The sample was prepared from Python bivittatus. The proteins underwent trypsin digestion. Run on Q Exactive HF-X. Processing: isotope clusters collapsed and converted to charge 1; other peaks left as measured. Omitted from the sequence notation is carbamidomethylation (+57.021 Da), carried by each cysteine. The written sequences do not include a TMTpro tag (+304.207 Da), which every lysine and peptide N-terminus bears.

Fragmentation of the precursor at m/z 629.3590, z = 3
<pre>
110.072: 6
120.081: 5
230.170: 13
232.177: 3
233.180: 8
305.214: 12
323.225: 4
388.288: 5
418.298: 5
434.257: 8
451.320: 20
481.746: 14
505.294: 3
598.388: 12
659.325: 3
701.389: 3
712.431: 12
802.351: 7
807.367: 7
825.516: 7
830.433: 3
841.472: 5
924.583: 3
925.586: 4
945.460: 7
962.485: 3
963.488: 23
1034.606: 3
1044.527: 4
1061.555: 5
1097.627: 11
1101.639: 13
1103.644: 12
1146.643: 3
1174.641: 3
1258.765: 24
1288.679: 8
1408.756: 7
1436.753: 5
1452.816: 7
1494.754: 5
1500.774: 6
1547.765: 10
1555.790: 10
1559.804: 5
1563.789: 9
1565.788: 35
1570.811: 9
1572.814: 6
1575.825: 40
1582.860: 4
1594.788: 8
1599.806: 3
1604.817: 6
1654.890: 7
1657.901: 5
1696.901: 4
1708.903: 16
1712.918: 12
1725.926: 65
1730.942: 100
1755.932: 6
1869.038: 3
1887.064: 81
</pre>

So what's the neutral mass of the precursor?
Applying (m/z − 1.00728) × 3 yields 1885.055 Da.

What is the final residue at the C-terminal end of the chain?
Lysine, K.

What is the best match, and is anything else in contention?
EAGREDVLNFK
Confidence in the match: confident

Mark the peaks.
m/z 451.320: y1
m/z 598.388: y2
m/z 712.431: y3
m/z 825.516: y4
m/z 924.583: y5
m/z 1452.816: y10
m/z 434.257: b1
m/z 505.294: b2
m/z 962.485: b6
m/z 481.746: b6^2+
m/z 1061.555: b7
m/z 1174.641: b8
m/z 1288.679: b9
m/z 701.389: b4-17
m/z 830.433: b5-17
m/z 945.460: b6-17
m/z 1044.527: b7-17
m/z 1146.643: a8
m/z 120.081: F immonium
m/z 305.214: tag ion

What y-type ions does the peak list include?
y1, y2, y3, y4, y5 and y10.

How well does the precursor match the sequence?
The expected m/z is 629.3591, making the error -0.2 ppm.

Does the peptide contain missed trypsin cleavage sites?
No cut occurred after R4, so the count is 1.

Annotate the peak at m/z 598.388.
m/z 598.388 is assigned as y2, that is, the last 2 residues (FK), charge 1+.